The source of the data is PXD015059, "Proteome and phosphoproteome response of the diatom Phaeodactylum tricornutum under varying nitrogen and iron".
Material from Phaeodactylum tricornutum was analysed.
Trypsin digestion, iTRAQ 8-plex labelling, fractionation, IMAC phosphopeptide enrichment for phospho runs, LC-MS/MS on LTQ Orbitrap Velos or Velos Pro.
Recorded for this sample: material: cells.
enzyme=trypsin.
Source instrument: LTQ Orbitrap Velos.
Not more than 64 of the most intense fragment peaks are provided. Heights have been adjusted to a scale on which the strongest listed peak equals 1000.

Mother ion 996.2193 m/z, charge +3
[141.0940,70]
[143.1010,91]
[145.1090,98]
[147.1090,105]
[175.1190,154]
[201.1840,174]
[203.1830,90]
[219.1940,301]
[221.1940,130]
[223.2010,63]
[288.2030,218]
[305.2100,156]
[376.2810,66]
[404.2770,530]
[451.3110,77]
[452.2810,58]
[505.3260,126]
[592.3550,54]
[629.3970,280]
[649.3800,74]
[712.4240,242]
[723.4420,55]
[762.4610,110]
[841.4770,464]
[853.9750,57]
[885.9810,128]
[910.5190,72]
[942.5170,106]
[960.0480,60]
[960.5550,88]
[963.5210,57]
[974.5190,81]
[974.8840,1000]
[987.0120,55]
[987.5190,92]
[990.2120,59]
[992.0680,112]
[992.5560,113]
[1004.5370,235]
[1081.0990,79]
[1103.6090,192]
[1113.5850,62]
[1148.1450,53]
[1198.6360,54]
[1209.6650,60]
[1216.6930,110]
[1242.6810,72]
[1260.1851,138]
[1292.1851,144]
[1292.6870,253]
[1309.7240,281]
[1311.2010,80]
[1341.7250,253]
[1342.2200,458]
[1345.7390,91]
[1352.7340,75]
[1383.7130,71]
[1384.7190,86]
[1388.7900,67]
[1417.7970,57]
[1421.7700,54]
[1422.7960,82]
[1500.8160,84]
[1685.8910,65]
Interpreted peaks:
175.1190 → y1 +R
288.2030 → y2 +L
629.3970 → y5 +IVE
841.4770 → y7 +PD
1004.5370 → y8 +Y
1103.6090 → y9 +V
1216.6930 → y10 +I
1345.7390 → y11 +E
1292.1851 → y21++
404.2770 → b1 +[+304.2054]-V
505.3260 → b2 +T
592.3550 → b3 +S
649.3800 → b4 +G
762.4610 → b5 +I
712.4240 → b9++
885.9810 → b12++ +M[+15.9949]AE
942.5170 → b13++ +I
992.0680 → b14++ +V
987.5190 → y8-NH3
1260.1851 → y21-CH4SO++
1113.5850 → b16-NH3++
1341.7250 → b20-NH3++
376.2810 → a1
974.8840 → precursor-CH4SO+++
990.2120 → precursor-H2O+++
305.2100 → whole tag
1292.6870 → y21++ isotope
1342.2200 → b20-NH3++ isotope
Candidate: [+304.2054]-VTSGIGGK[+304.2054]DM[+15.9949]AEIVYPDIVELR
Certainty: 0.99
Molecular formula: C118[13C]14H220N32[15N]2O41S
Explained intensity: 65%
Cleavages seen: 14 of 21
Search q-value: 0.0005
Protein match: YdbS-like PH domain-containing protein (PTTT1_LOCUS22544, A0A8J9X4Q9)
Species: Phaeodactylum tricornutum
Measured neutral mass: 2985.636 Da
Residues whose order the peaks leave open: G6-D9, M10-A11, P16-D17, I18-E20